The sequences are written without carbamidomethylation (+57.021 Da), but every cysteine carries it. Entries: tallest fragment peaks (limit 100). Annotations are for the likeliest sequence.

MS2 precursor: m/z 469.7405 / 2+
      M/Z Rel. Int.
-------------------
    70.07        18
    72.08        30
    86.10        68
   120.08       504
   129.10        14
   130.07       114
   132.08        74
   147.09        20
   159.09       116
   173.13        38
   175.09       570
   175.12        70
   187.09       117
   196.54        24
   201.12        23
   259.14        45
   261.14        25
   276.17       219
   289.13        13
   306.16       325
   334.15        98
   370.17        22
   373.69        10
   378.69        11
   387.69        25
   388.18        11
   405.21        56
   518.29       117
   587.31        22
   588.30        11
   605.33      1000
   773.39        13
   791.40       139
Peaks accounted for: imm(L/I) 86.10, imm(F) 120.08, imm(W) 159.09, SL-CO internal 173.13, y1+ 175.12, SL internal 201.12, y2-NH3+ 259.14, y2+ 276.17, a2+ 306.16, b2+ 334.15, y6-NH3++ 387.69, y3-NH3+ 388.18, y3+ 405.21, y4+ 518.29, y5-H2O+ 587.31, y5-NH3+ 588.30, y5+ 605.33, y6-H2O+ 773.39, y6+ 791.40
Top candidate: FWSLETR
Reliability: 0.99
Mods: none; Bonds covered: 6 of 6; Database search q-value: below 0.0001; Taxon: Sordaria macrospora; Measured neutral mass: 937.466 Da; Order taken from the database: none

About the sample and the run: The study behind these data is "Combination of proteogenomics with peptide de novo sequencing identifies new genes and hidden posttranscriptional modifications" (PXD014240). Sample source (organism): Sordaria macrospora. Cleaved with trypsin.